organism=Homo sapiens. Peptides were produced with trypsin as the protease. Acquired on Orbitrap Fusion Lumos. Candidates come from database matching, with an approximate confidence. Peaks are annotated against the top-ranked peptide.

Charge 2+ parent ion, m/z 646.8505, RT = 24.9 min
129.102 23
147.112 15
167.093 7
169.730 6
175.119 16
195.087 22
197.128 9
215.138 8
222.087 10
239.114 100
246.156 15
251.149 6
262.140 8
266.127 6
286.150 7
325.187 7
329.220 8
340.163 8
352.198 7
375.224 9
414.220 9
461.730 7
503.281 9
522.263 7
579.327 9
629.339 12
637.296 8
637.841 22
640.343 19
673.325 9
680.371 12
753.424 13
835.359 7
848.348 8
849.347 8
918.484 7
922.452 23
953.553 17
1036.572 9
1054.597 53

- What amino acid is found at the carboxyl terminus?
  Residue: lysine (K).

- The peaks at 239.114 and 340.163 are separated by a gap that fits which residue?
  That is a gap of 101.049, so it matches threonine (T) (residue mass 101.048).

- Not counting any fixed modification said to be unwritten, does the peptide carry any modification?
  Nope.

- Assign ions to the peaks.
  147.112 -> y1 +K | 262.140 -> y2 +D | 375.224 -> y3 +L | 503.281 -> y4 +Q | 640.343 -> y5 +H | 753.424 -> y6 +I | 953.553 -> y8 +TV | 1054.597 -> y9 +T | 239.114 -> b2 +TH | 340.163 -> b3 +T | 918.484 -> b8 | 129.102 -> y1-H2O | 1036.572 -> y9-H2O | 522.263 -> b5-H2O | 637.841 -> precursor-H2O^2 | 251.149 -> internal IH | 266.127 -> internal HQ

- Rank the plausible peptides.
  THTTVIHQLDK
ID confidence: firm, 99%

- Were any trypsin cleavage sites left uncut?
  Missed cleavages: none.

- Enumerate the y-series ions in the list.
  y1, y2, y3, y4, y5, y6, y8 and y9.